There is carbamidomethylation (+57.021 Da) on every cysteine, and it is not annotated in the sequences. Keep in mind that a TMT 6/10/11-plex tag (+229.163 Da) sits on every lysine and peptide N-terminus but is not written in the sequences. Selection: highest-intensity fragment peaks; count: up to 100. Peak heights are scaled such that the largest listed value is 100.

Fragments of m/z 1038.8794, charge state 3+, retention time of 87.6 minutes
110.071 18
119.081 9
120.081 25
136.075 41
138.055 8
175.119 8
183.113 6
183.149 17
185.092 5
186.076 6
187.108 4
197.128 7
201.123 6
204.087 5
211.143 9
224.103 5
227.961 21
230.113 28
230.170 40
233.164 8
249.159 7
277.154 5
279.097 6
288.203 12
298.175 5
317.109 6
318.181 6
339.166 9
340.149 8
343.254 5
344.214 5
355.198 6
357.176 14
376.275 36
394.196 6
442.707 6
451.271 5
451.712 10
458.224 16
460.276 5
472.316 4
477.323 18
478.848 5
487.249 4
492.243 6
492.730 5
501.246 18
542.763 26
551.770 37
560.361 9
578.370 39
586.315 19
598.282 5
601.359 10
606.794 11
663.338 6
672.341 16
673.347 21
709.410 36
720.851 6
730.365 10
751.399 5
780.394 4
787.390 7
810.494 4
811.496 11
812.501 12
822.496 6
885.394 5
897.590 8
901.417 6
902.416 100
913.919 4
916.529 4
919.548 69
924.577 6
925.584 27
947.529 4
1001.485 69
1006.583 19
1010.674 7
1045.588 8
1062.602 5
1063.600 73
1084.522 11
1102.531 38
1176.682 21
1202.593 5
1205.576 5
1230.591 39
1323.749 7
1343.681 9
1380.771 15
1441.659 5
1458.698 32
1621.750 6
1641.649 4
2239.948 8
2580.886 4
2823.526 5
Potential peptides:
  NNQSGGDVTQIDYIGFIGSPIMTTK	0.99
Modified residues: only the fixed ones
Chemical formula: C131[13C]8H222N32[15N]2O44S
Monoisotopic mass: 3113.6109 Da
Share of listed intensity explained: 69%
Backbone bonds with an ion: 23 of 24
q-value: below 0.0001
Protein match: Thioredoxin-like protein TXL (Txl, Q7KMR7)
Protein positions: 248-272
Peak assignments:
imm(F): 120.081
imm(Y): 136.075
int VT-H2O: 183.113
int PI-CO: 183.149
int SP: 185.092
int VT: 201.123
int PI: 211.143
int TQ: 230.113
intact tag: 230.170
int YI-CO: 249.159
int YI: 277.154
int DY: 279.097
int SPI: 298.175
int SGGD: 317.109
int IGF: 318.181
b1: 344.214
int IGSP: 355.198
int QID: 357.176
y1: 376.275
y6-H2O++: 451.271
int TQID: 458.224
y6++: 460.276
y2: 477.323
y3-H2O: 560.361
y3: 578.370
b3: 586.315
b4: 673.347
y4: 709.410
b5: 730.365
b6: 787.390
y5: 822.496
b7-NH3: 885.394
b7: 902.416
y6: 919.548
b8: 1001.485
y7: 1006.583
y8-H2O: 1045.588
y8: 1063.600
b9-H2O: 1084.522
b9: 1102.531
y9: 1176.682
a10: 1202.593
b10: 1230.591
y10: 1323.749
b11: 1343.681
y11: 1380.771
b12-NH3: 1441.659
b12: 1458.698
b13: 1621.750

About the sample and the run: The sample was taken from Drosophila melanogaster. Sample details: material: embryos; time: 18-24 h after egg laying; extract: anti-HA immunoprecipitation; mixed conditions: BRWD3-HA IP and Oregon-R control IP, 3 replicates each. Digested with trypsin. The instrument in this experiment was Orbitrap Fusion; ions were fragmented by HCD.